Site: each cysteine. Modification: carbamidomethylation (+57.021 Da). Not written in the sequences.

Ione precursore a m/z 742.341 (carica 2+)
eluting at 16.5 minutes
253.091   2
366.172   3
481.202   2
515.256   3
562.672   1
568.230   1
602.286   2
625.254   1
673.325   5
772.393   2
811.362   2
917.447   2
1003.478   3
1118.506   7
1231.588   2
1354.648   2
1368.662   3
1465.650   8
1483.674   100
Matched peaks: [(515.256, "y4"), (602.286, "y5"), (673.325, "y6"), (772.393, "y7"), (1003.478, "y10"), (1118.506, "y11"), (1231.588, "y12"), (1368.662, "y13"), (253.091, "b2"), (366.172, "b3"), (481.202, "b4"), (568.230, "b5"), (625.254, "b6"), (811.362, "b8"), (1483.674, "precursor")]
Call: DHLDSGSVASPNRE (99%)
Modified residues: none | Chemical formula: C59H94N20O25 | Monoisotopic mass: 1482.6699 Da | Source protein: Urocanate hydratase (hutU, B8H2R9) | Protein positions: 441-454 | Residues whose order the peaks leave open: P11-E14

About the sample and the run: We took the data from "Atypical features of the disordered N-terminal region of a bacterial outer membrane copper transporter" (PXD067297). The sample under study is from Caulobacter vibrioides NA1000. Experimental condition: strain: NA1000; medium: PYE. The proteins had been digested by trypsin. Instrument = timsTOF Pro.